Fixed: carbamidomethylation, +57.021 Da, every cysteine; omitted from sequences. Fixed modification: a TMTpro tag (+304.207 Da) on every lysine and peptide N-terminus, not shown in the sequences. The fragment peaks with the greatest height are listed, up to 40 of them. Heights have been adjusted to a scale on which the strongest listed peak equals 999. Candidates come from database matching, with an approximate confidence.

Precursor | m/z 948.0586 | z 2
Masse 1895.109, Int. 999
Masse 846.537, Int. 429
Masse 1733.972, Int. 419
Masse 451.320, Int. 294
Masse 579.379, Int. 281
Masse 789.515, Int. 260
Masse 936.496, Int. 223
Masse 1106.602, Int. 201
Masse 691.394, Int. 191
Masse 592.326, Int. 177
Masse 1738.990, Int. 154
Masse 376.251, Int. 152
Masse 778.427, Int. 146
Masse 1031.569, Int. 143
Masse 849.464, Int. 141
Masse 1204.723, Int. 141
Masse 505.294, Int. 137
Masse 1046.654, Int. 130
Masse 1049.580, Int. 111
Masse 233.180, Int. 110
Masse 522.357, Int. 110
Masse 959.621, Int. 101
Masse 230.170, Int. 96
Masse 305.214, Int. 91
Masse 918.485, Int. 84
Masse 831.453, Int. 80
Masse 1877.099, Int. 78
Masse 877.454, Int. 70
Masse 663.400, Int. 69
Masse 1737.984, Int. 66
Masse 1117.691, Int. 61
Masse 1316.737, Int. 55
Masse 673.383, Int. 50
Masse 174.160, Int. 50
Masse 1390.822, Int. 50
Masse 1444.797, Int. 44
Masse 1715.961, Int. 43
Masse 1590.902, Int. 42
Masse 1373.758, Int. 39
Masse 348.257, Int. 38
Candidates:
1) AESVSASLGPLGAK [0.99]
Modifications: only the fixed ones
Molecular formula: C71[13C]14H145N17[15N]4O26
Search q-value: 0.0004
Organism: Python bivittatus
Order taken from the database: P10-L11
Interpreted peaks: 305.21: tag ion; 348.26: a1; 376.25: b1; 451.32: y1; 505.29: b2; 522.36: y2; 579.38: y3; 592.33: b3; 663.40: a4; 673.38: b4-H2O; 691.39: b4; 778.43: b5; 789.52: y5; 831.45: b6-H2O; 846.54: y6; 849.46: b6; 918.49: b7-H2O; 936.50: b7; 959.62: y7; 1031.57: b8-H2O; 1046.65: y8; 1049.58: b8; 1106.60: b9; 1117.69: y9; 1204.72: y10; 1316.74: b11; 1373.76: b12; 1390.82: y12; 1444.80: b13; 1895.11: parent

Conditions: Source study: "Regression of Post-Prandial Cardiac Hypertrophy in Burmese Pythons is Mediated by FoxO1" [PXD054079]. The sample under study is from Python bivittatus. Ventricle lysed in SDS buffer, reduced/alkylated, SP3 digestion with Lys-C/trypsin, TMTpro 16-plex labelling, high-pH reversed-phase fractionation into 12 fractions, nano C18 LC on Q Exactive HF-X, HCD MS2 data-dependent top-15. Sample details: material: heart ventricle tissue; mixed: pooled feeding timepoints (TMT multiplex). The protease here was trypsin. Measurements were performed with Q Exactive HF-X as the instrument. Charge deconvolution was applied to those fragments whose charge was readable.